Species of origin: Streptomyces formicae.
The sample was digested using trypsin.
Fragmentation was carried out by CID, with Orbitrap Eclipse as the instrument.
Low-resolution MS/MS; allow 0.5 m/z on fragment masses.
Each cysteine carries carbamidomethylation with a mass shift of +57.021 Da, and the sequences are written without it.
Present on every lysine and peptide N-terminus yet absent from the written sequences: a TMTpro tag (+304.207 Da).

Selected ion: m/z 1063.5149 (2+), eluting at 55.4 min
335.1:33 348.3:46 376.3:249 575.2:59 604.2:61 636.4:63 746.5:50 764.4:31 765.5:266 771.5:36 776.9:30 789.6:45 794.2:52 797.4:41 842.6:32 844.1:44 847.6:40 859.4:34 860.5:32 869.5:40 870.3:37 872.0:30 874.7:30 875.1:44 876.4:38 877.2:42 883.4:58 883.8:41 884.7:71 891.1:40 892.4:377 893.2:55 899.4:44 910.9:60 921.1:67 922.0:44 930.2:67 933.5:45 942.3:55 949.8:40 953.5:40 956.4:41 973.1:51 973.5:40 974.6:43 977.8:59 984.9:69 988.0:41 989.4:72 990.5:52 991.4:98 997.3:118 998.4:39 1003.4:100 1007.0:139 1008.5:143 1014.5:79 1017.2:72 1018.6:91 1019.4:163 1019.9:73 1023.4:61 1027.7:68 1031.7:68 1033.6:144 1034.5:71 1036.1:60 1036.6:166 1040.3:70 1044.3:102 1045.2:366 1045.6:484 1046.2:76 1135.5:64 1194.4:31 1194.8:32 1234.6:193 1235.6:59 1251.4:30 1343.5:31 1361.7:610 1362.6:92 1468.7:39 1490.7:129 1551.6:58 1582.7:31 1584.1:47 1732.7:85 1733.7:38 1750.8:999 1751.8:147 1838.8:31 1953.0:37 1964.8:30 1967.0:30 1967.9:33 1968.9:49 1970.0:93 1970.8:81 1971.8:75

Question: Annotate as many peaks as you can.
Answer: 1750.8 y15, 1361.7 y12, 892.4 y8, 765.5 b4, 376.3 b1, 1234.6 b8, 1751.8 y15 isotope, 1490.7 y13, 991.4 b6, 1362.6 y12 isotope, 1732.7 y15-H2O, 1135.5 y10, 636.4 b3, 575.2 y5, 1235.6 b8 isotope, 1551.6 b11, 893.2 y8 isotope, 348.3 a1, 973.5 b6-H2O, 1838.8 b14

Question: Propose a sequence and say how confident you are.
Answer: APYEPEQDTSETGELR
Match confidence: 99%

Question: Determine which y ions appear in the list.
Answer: y5, y8, y10, y12, y13 and y15.